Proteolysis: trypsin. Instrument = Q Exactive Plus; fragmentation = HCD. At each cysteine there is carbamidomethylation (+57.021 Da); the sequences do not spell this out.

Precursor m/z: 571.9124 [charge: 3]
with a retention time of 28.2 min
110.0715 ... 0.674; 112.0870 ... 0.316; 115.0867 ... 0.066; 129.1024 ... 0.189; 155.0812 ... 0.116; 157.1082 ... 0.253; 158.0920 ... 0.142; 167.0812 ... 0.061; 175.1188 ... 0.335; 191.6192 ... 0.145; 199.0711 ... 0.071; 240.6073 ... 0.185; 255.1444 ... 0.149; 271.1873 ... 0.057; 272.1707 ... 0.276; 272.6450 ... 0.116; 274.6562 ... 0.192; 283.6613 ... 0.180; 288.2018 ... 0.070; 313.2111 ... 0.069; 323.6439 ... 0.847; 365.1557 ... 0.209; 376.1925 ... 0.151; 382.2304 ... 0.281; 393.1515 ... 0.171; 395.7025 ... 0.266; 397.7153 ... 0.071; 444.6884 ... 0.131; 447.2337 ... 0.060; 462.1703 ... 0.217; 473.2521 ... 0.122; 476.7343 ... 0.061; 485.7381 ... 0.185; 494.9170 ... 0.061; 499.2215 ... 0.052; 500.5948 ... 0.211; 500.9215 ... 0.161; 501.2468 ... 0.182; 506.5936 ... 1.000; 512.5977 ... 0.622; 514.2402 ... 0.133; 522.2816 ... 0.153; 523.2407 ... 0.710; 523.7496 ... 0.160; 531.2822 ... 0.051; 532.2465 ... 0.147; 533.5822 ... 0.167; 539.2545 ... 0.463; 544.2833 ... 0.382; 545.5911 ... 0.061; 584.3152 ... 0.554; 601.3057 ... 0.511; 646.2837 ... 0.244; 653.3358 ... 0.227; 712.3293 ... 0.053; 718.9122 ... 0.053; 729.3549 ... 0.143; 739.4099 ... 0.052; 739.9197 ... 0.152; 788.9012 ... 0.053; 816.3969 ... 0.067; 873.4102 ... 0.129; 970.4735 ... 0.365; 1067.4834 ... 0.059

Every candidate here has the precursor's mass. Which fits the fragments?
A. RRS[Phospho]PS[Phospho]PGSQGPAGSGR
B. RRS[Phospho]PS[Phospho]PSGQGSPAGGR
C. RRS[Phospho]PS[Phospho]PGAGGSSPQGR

RRS[Phospho]PS[Phospho]PGSQGPAGSGR, labeled A. Matched b and y ions per candidate: 14 for A, 11 for B and 10 for C.

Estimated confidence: near certain, 99%
Peak labels:
y1: 175.1188
y4: 376.1925
y5: 447.2337
y6: 544.2833
y6²⁺: 272.6450
y7: 601.3057
y8: 729.3549
y9: 816.3969
y10: 873.4102
y11: 970.4735
y11²⁺: 485.7381
b2: 313.2111
b2²⁺: 157.1082
b3²⁺: 240.6073
y1-NH3: 158.0920
y8-NH3: 712.3293
y11-H2O²⁺: 476.7343
b3-H3PO4: 382.2304
b3-H3PO4²⁺: 191.6192
b5-H3PO4: 646.2837
b5-H3PO4²⁺: 323.6439
parent-H3PO4³⁺: 539.2545
imm. R-NH3: 112.0870